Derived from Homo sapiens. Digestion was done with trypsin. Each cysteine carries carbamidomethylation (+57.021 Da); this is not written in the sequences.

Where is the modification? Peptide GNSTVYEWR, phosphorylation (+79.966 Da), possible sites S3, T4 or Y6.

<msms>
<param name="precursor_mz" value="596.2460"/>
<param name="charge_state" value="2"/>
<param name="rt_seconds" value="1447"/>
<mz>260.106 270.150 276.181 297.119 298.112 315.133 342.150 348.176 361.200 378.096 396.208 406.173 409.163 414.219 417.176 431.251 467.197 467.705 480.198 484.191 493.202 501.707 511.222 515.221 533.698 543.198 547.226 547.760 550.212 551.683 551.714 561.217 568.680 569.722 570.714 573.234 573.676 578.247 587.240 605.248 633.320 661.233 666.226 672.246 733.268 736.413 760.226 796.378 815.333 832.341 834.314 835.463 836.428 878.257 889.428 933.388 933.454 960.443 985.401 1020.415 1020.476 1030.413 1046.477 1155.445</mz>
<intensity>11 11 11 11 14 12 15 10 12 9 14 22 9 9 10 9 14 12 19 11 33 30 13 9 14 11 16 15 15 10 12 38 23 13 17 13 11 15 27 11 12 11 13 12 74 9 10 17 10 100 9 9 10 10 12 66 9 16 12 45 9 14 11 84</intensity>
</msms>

Evidence: y4 at 733.268 and y5 at 832.341. Fits Y6. Does not fit T4. Supporting ion data: y4 at 733.268, y5 at 832.341 and y6 at 933.388. Fit: Y6, not S3. With the modification at Y6, the peptide reads GNSTVY(+79.97)EWR.

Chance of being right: 99%
Peaks accounted for: 361.200 -> y2, 733.268 -> y4, 832.341 -> y5, 933.388 -> y6, 467.197 -> y6 2+, 1020.415 -> y7, 501.707 -> y7-H2O 2+, 587.240 -> parent-H2O 2+